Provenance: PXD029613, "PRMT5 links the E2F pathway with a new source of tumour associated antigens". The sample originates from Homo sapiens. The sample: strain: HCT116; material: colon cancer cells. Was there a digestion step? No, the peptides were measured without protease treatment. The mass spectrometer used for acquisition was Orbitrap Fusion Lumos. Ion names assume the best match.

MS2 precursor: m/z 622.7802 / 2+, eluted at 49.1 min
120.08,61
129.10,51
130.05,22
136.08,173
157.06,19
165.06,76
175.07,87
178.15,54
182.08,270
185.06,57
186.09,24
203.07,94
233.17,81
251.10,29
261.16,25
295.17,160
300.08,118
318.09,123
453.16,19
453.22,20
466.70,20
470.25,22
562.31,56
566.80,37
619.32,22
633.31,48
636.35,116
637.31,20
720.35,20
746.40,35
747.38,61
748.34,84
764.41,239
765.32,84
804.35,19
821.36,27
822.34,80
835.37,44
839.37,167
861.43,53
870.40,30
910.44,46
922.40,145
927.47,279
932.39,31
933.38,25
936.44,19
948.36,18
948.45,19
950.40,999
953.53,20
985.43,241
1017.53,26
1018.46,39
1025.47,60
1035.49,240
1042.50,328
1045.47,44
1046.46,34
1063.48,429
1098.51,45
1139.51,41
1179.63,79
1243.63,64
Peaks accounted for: 182.08 y1 +Y, 295.17 y2 +L, 636.35 y5 +RGQ, 764.41 y6 +Q, 927.47 y7 +Y, 1042.50 y8 +D, 203.07 b2 +DS, 318.09 b3 +D, 765.32 b6 +YQR, 822.34 b7 +G, 950.40 b8 +Q, 1063.48 b9 +L, 619.32 y5-NH3, 747.38 y6-NH3, 910.44 y7-NH3, 1025.47 y8-NH3, 185.06 b2-H2O, 300.08 b3-H2O, 932.39 b8-H2O, 933.38 b8-NH3, 466.70 b8-H2O++, 1045.47 b9-H2O, 1046.46 b9-NH3, 175.07 a2, 922.40 a8, 1035.49 a9, 186.09 internal GQ, 470.25 internal QRGQ, 136.08 immonium Y
Match: DSDYQRGQLY - 0.99
Mods: none
Calculated monoisotopic mass: 1243.5469 Da
Precursor mass error: -0.9 ppm
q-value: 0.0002
Protein: Endonuclease domain-containing 1 protein (ENDOD1, O94919)
Stretches of unproven order: D1-S2